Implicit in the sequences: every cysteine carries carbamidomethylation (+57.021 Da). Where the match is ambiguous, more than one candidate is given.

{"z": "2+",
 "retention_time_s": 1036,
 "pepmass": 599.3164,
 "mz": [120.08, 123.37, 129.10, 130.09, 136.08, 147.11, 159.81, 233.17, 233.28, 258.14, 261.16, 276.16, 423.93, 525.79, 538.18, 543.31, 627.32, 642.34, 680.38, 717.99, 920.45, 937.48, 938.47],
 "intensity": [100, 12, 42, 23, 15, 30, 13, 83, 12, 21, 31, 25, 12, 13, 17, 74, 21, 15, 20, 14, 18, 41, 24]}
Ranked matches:
1. FLEQHPAVEK 0.99
Mods: none
Fragment ions: immonium F 120.08 | y_1-18 129.10 | y_1-17 130.09 | y_1 147.11 | a_2 233.17 | y_2-18 258.14 | b_2 261.16 | y_2 276.16 | y_9^2+ 525.79 | y_5 543.31 | y_6 680.38 | y_8-17 920.45 | y_8 937.48

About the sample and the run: Digestion was done with trypsin. Measured on Q Exactive HF.